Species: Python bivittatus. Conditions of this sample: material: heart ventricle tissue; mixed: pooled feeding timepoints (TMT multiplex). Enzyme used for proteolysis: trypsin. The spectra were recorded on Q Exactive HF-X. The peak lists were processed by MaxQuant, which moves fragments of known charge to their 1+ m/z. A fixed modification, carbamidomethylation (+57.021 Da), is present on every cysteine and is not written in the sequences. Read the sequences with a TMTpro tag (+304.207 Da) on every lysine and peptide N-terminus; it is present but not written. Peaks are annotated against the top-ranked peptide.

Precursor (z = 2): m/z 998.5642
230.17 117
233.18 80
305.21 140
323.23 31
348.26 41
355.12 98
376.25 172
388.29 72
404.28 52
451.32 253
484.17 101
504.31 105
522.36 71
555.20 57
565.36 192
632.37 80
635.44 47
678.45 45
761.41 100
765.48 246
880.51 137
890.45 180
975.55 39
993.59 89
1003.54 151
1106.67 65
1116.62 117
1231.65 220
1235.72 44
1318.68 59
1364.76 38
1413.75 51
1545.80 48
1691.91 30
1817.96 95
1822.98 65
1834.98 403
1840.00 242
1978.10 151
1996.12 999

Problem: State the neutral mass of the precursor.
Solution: 1995.114 Da. Working: subtract the proton mass 1.00728 from the m/z, then multiply by 2.

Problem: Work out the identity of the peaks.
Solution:
* 451.32 = y1
* 565.36 = y2
* 678.45 = y3
* 765.48 = y4
* 880.51 = y5
* 993.59 = y6
* 1106.67 = y7
* 1235.72 = y8
* 1364.76 = y9
* 376.25 = b1
* 504.31 = b2
* 632.37 = b3
* 761.41 = b4
* 890.45 = b5
* 1003.54 = b6
* 1116.62 = b7
* 1231.65 = b8
* 1318.68 = b9
* 1545.80 = b11
* 1413.75 = b10-H2O
* 348.26 = a1
* 975.55 = a6
* 1996.12 = prec
* 305.21 = tag ion

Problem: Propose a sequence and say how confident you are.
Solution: AQQEELLDSINK - 99%

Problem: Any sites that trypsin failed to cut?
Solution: Count: 0.

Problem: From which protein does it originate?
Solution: Allograft inflammatory factor 1 (LOC103055073, A0A9F5IXS6), residues 73 to 84.

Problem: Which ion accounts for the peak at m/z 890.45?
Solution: The ion at m/z 890.45 is b5, corresponding to the first 5 residues (AQQEE), charge 1+.